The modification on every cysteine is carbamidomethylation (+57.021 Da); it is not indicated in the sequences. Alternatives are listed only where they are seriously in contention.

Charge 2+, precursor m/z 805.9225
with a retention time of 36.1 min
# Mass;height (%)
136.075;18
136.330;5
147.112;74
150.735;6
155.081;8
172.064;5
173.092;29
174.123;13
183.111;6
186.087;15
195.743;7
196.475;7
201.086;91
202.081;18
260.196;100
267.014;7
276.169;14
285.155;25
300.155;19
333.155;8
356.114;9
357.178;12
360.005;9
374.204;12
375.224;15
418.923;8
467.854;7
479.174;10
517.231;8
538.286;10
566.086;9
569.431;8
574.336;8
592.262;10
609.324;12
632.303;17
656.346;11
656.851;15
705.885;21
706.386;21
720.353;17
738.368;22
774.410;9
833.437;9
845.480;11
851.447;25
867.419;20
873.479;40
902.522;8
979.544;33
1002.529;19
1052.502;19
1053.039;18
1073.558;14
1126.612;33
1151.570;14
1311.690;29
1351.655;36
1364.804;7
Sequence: AEVGQFKIEAYDIK [high]
Modified residues: none; Error: -2.9 ppm; Bonds covered: 12 of 13; Source protein: Predicted collagenase (Porphyromonas type) MEROPS family U32 (Fjoh_0903, A5FLH8); Residues: 342-355; Species: Flavobacterium johnsoniae; Neutral mass: 1609.830 Da
Fragment ions:
147.112 y1
260.196 y2
375.224 y3
538.286 y4
609.324 y5
738.368 y6
851.447 y7
979.544 y8
1126.612 y9
1311.690 y11
656.346 y11^2
705.885 y12^2
201.086 b2
300.155 b3
357.178 b4
632.303 b6
873.479 b8
1002.529 b9
1073.558 b10
1351.655 b12
720.353 y6-H2O
833.437 y7-H2O
173.092 a2
186.087 int GQ
276.169 int FK
285.155 int VGQ
333.155 int GQF
479.174 int EAYD
136.075 immonium Y
656.851 y11^2 isotope
706.386 y12^2 isotope

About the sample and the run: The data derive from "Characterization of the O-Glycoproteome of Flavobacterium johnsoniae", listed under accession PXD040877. Sample organism: Flavobacterium johnsoniae UW101. Sample details: strain: UW101; extract: SDS-PAGE gel bands, trypsin digest. Proteolytic enzyme: trypsin. Tandem mass spectra were obtained on Orbitrap Fusion Lumos.